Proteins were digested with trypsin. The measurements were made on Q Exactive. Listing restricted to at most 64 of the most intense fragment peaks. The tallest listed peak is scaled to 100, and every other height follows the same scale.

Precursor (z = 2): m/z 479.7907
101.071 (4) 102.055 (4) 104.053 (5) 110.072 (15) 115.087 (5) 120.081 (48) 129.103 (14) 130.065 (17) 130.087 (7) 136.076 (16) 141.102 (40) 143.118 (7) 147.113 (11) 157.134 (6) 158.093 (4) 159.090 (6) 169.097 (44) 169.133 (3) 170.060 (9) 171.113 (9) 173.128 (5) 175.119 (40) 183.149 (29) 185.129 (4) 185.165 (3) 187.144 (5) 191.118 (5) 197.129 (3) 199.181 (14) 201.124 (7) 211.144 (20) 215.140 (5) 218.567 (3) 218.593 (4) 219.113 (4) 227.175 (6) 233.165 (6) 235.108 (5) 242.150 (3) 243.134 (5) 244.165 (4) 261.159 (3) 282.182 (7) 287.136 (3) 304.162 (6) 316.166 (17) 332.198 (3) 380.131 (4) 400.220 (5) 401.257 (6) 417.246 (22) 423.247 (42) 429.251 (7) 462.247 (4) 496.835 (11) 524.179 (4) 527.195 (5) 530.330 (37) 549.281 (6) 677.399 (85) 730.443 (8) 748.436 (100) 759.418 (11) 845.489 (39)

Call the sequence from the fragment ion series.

The neutral mass calculated from the precursor m/z 479.7907 and charge 2+ is 957.567 Da.

From a start of water plus a proton (19.018), the y ions read from the C-terminal end:
y1 175.119: +156.101 = R
y2 304.162: +129.043 = E
y3 417.246: +113.084 = L/I
y4 530.330: +113.084 = L/I
y5 677.399: +147.069 = F
y6 748.436: +71.037 = A
y7 845.489: +97.053 = P
What remains between the final y ion and the whole peptide (MH+)? 113.09 = L/I

Reading the b ions from the N-terminus, with a proton (1.007) as the start:
b2 211.144: +210.137 = possibly L/I + P (order not shown)
b3 282.182: +71.038 = A
b4 429.251: +147.069 = F

Matched peptide: LPAFILER. Calculated mass: 957.565 Da. Caveat: nothing in these steps tells L from I.

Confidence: almost certain, 99%
Fragment assignments: 102.055 E immonium, 120.081 F immonium, 141.102 int. PA-CO, 158.093 y1-NH3, 169.097 int. PA, 175.119 y1, 183.149 a2, 191.118 int. AF-CO, 199.181 int. IL-CO, 211.144 b2, 215.140 int. LE-CO, 219.113 int. AF, 227.175 int. IL, 233.165 int. FI-CO, 243.134 int. LE, 261.159 int. FI, 282.182 b3, 287.136 y2-NH3, 304.162 y2, 316.166 int. PAF, 332.198 int. AFI, 400.220 y3-NH3, 401.257 a4, 417.246 y3, 423.247 y7(2+), 429.251 b4, 530.330 y4, 677.399 y5, 748.436 y6, 845.489 y7